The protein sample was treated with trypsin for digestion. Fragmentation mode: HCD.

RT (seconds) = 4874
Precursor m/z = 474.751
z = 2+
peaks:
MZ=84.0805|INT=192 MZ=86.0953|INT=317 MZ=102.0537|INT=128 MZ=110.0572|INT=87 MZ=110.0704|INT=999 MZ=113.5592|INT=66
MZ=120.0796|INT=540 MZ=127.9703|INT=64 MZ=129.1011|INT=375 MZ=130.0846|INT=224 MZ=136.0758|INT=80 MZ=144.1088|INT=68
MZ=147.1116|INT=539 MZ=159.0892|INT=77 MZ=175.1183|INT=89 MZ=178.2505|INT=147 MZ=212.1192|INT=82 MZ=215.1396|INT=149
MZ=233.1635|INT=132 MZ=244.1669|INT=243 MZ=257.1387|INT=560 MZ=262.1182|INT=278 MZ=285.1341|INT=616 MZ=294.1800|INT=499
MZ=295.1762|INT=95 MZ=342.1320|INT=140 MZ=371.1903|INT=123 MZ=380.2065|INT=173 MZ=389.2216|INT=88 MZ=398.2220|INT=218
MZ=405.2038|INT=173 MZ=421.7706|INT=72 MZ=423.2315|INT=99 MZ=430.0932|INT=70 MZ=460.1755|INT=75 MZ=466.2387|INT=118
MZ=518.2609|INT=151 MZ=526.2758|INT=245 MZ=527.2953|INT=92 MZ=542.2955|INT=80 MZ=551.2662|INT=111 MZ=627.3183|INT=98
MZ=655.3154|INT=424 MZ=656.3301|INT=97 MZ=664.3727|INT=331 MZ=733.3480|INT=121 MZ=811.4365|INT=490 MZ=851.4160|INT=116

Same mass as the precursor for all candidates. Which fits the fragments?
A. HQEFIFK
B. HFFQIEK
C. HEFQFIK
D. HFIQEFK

Option D.

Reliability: 99%
Fragment matches:
* 84.0805 = imm(K-NH3)
* 86.0953 = imm(L/I)
* 102.0537 = imm(E)
* 110.0704 = imm(H)
* 120.0796 = imm(F)
* 129.1011 = y1-H2O
* 130.0846 = y1-NH3
* 147.1116 = y1
* 257.1387 = a2
* 285.1341 = b2
* 294.1800 = y2
* 371.1903 = internal IQE
* 380.2065 = b3-H2O
* 398.2220 = b3
* 423.2315 = y3
* 466.2387 = parent-NH3^2+
* 518.2609 = internal FIQE
* 526.2758 = b4
* 655.3154 = b5
* 664.3727 = y5
* 811.4365 = y6